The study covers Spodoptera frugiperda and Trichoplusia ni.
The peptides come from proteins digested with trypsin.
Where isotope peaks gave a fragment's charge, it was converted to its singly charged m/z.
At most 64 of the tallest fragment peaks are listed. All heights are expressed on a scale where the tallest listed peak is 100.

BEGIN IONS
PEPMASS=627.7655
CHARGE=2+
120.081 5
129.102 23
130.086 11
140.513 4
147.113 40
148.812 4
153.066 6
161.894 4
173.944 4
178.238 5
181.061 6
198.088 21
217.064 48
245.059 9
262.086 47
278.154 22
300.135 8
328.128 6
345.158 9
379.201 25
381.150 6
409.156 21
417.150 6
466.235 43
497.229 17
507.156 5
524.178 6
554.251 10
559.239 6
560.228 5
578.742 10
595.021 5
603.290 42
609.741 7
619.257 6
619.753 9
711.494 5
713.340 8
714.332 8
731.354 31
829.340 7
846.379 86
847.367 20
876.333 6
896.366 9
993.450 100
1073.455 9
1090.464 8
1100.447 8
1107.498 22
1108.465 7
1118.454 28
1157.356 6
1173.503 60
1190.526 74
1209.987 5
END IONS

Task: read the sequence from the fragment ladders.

The precursor ion (m/z 627.7655, charge 2+) has a neutral mass of 1253.516 Da.

y series, read from the C-terminus, starting from water plus a proton (19.018):
y1 147.113: +128.095 = K
y2 278.154: +131.041 = M
y3 379.201: +101.047 = T
y4 466.235: +87.034 = S
y5 603.290: +137.055 = H
y6 731.354: +128.064 = Q
y7 846.379: +115.025 = D
y8 993.450: +147.071 = F
y9 1107.498: +114.048 = N
From the last y ion to the intact peptide (MH+): 147.03 = M(+15.99)

From a start of one proton (1.007), the b ions read from the N-terminal end:
b2 262.086: +261.079 = a gap, perhaps C(+57.02) + T, or M(+15.99) + N
b3 409.156: +147.070 = F
b4 524.178: +115.022 = D
b(n) 876.333: +352.155 = an unresolved gap
Mass difference, last b ion to MH+ minus H2O: 360.18 = an unresolved gap

The peptide assignment is M[Oxidation]NFDQHSTMK, for which the calculated mass is 1253.517 Da.

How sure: near certain
What each peak is:
immonium F 120.081
y1-H2O 129.102
y1-NH3 130.086
y1 147.113
b2-CH4SO 198.088
b2-NH3 245.059
b2 262.086
y2 278.154
b3-CH4SO 345.158
y3 379.201
internal DQH 381.150
b3 409.156
y4 466.235
y8++ 497.229
b4-NH3 507.156
b4 524.178
y9++ 554.251
y5 603.290
p-NH3++ 619.257
p-NH3++ M+1 619.753
y6-H2O 713.340
y6-NH3 714.332
y6 731.354
y7 846.379
b7 876.333
y8 993.450
y9-NH3 1090.464
y9 1107.498